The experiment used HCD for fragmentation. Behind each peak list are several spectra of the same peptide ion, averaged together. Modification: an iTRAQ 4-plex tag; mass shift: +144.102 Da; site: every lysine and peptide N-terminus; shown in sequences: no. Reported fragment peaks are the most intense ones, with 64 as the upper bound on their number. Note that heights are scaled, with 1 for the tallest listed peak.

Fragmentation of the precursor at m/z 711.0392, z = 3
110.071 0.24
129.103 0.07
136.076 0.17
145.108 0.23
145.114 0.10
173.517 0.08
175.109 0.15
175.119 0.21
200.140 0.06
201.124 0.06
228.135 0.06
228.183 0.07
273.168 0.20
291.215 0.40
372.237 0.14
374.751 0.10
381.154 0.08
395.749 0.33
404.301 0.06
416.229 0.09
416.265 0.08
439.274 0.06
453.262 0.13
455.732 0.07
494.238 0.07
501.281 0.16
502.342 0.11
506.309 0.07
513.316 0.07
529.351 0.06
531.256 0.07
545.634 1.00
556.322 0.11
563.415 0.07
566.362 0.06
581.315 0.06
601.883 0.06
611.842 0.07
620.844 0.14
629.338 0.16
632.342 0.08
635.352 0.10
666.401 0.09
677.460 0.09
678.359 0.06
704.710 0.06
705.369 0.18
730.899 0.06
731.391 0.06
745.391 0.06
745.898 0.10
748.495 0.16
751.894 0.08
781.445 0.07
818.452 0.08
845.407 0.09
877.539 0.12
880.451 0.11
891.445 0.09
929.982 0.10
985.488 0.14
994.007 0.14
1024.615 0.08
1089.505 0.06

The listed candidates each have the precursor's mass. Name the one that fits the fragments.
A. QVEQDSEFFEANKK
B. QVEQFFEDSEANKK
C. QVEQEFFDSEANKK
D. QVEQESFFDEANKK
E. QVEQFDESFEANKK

Answer: E

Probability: 99%
Assigned peaks: y1 291.215; cleaved tag 145.108; b1 273.168; p-17^3+ 705.369; b3 501.281; b4 629.338; y4 748.495; b2 372.237; y8^2+ 620.844; y5 877.539; y7^2+ 556.322; y12^2+ 880.451; y4^2+ 374.751; y13^2+ 929.982; y3 677.460; b6 891.445; y10^2+ 751.894; y6 1024.615; y2 563.415; y8-18^2+ 611.842; y9^2+ 678.359; y5^2+ 439.274; b8-18 1089.505